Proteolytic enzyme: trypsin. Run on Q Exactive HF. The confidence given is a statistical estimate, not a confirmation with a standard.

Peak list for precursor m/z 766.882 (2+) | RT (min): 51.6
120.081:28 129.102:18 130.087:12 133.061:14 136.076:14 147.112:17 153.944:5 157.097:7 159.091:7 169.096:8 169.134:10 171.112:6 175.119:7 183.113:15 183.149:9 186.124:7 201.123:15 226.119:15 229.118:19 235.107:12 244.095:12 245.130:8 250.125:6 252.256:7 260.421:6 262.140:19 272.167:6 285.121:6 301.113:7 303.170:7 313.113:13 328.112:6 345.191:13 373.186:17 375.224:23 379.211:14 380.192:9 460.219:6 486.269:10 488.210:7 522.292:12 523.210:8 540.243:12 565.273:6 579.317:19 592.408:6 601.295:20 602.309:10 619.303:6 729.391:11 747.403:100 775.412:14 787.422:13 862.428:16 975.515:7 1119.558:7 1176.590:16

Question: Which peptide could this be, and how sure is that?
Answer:
- LDQGGSIDPAGFLDK | probable
- LDQGGSIDPAGFIDK | unlikely

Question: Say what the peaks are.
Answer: y7 (747.403), Imm-F (120.081), y3 (375.224), int. PAGFLD (601.295), y2 (262.140), y5 (579.317), b2 (229.118), y1-H2O (129.102), y1 (147.112), int. PAGF (373.186), y12 (1176.590), y8 (862.428), int. PAG (226.119), a2 (201.123), y1-NH3 (130.087), int. DQ (244.095), b6-H2O (540.243), y4 (522.292), y7-H2O (729.391), int. PAGFL (486.269), int. PA (169.096), int. DQG (301.113), y9 (975.515)